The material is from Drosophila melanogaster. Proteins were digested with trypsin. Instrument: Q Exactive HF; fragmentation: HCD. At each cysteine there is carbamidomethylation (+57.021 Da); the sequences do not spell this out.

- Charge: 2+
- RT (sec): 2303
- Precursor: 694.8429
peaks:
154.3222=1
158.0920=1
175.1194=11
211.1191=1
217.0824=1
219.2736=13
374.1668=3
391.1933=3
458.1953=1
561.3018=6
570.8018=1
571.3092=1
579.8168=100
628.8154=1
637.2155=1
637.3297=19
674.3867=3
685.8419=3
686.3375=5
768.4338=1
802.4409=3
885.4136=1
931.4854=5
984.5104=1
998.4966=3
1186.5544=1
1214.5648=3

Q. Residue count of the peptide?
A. Residue count: 12.

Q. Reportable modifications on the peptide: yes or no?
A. No modification to report.

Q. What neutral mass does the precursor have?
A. Neutral mass: 1387.671 Da; formula: (m/z − 1.00728) × 2.

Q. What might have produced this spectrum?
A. DDAREQLGISER (confidence 99%)

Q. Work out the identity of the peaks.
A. 579.82 y10++, 637.33 y11++, 175.12 y1, 561.30 y5, 686.34 precursor-NH3++, 931.49 y8, 1214.56 b11, 998.50 b9, 674.39 y6, 802.44 y7, 391.19 y3, 374.17 y3-NH3, 685.84 precursor-H2O++, 571.31 y10-NH3++, 158.09 y1-NH3, 217.08 internal SE, 885.41 b8, 628.82 y11-NH3++, 458.20 b4, 570.80 y10-H2O++

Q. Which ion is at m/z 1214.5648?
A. The ion at m/z 1214.5648 is b11, corresponding to the first 11 residues (DDAREQLGISE), charge 1+.

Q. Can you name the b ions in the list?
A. b4, b8, b9 and b11.